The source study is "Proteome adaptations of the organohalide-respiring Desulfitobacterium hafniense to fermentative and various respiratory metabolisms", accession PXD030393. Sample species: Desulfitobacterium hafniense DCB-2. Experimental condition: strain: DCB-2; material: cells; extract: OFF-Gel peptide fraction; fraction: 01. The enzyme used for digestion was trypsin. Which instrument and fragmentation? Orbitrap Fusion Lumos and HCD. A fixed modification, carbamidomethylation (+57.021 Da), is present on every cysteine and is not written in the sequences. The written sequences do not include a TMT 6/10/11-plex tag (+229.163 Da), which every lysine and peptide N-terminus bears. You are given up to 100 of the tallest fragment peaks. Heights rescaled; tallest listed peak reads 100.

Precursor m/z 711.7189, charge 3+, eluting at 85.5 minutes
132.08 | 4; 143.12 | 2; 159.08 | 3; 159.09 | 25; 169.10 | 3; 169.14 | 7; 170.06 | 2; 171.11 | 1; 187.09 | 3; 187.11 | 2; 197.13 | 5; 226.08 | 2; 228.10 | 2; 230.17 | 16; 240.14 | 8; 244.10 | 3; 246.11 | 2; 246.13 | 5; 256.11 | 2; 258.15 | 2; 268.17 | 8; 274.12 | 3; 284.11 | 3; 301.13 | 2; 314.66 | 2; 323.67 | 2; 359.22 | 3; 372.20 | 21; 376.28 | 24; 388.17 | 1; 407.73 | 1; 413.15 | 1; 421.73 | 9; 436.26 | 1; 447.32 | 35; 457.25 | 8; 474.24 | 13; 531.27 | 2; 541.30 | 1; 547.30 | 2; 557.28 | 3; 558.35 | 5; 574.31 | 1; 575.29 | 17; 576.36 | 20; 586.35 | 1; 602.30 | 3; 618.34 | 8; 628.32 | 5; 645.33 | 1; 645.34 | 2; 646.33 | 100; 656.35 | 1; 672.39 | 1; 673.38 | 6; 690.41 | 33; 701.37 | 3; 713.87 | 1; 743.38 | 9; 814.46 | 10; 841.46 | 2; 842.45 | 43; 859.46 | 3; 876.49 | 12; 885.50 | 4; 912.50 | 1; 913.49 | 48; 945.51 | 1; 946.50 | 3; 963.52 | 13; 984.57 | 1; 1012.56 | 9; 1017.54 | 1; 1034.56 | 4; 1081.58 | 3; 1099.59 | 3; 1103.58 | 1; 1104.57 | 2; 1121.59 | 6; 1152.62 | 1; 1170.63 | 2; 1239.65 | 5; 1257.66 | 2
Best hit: Q(deam)DTAPVAVSASWNEAK
Est. probability: 99%
Modifications: deamidation on Q1
Calculated monoisotopic mass: 2132.1155 Da
Explained intensity: 88%
Backbone bonds with an ion: 15 of 15
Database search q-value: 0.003
Protein: Putative cell wall binding repeat 2-containing protein (Dhaf_4483, B8FWI6)
Observed mass: 2132.135 Da
Residues whose order the peaks leave open: none
Fragment annotation:
376.28,y1 +K
447.32,y2 +A
576.36,y3 +E
690.41,y4 +N
876.49,y5 +W
963.52,y6 +S
1034.56,y7 +A
1121.59,y8 +S
359.22,b1 +Q(deam)
474.24,b2 +D
575.29,b3 +T
646.33,b4 +A
743.38,b5 +P
842.45,b6 +V
913.49,b7 +A
1012.56,b8 +V
1099.59,b9 +S
1170.63,b10 +A
1257.66,b11 +S
558.35,y3-H2O
672.39,y4-H2O
673.38,y4-NH3
859.46,y5-NH3
945.51,y6-H2O
946.50,y6-NH3
1017.54,y7-NH3
1103.58,y8-H2O
1104.57,y8-NH3
557.28,b3-H2O
628.32,b4-H2O
1081.58,b9-H2O
1152.62,b10-H2O
1239.65,b11-H2O
547.30,a3
618.34,a4
814.46,a6
885.50,a7
984.57,a8
143.12,int VA-CO
159.08,int SA
169.10,int AP
169.14,int PV-CO
171.11,int VA
187.11,int VS
197.13,int PV
226.08,int NE-H2O
228.10,int SAS-H2O
240.14,int AVS-H2O
244.10,int NE
246.11,int SAS
246.13,int SW-CO
256.11,int SW-H2O
258.15,int AVS
268.17,int APV
274.12,int SW
301.13,int WN
388.17,int SWN
159.09,Imm-W
230.17,tag ion